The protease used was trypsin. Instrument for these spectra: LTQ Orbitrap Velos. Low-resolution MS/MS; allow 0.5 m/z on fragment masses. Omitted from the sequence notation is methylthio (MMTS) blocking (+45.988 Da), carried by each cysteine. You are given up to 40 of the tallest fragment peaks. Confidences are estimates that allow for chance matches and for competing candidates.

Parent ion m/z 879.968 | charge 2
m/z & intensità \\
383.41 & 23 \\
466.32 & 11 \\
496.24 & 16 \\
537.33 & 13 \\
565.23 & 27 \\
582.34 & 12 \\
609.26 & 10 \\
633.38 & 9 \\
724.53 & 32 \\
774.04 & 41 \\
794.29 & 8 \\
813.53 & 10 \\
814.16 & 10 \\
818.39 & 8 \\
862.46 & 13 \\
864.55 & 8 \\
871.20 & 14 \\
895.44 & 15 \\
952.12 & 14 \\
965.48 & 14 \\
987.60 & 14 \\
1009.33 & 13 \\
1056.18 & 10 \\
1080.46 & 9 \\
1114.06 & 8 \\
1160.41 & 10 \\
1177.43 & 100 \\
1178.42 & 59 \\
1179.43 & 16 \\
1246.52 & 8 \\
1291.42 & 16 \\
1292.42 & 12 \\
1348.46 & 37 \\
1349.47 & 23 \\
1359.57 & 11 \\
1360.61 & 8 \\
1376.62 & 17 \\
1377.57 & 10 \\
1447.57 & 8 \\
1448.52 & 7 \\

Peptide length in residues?
Number of residues: 17.

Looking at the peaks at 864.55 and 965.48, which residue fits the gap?
The difference is 100.93, which corresponds to threonine (T), residue mass 101.05.

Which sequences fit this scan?
1) VLVVGNPANTNALICSK	99%

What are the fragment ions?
{"y(11)": 1177.43, "y(11) M+1": 1178.42, "y(15)++": 774.04, "y(13)": 1348.46, "y(14)++": 724.53, "b(6)-NH3": 565.23, "y(13) M+1": 1349.47, "b(14)": 1376.62, "y(4)": 496.24, "y(12)": 1291.42, "y(8)": 895.44, "prec-H2O++": 871.20, "b(10)": 965.48, "y(9)": 1009.33, "y(12) M+1": 1292.42, "b(6)": 582.34, "b(14)-NH3": 1359.57, "y(11)-NH3": 1160.41, "y(5)": 609.26, "b(14) M+1": 1377.57, "y(10)": 1080.46, "y(14)": 1447.57, "y(7)": 794.29, "b(9)": 864.55, "b(13)-NH3": 1246.52, "b(14)-NH3 M+1": 1360.61, "y(14) M+1": 1448.52}

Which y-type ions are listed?
y4, y5, y7, y8, y9, y10, y11, y12, y13, y14 and y15.

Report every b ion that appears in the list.
b6, b9, b10 and b14.

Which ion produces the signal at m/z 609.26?
The peak at m/z 609.26 comes from y(5), that is, the last 5 residues (LICSK), charge 1+.

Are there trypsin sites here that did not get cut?
No.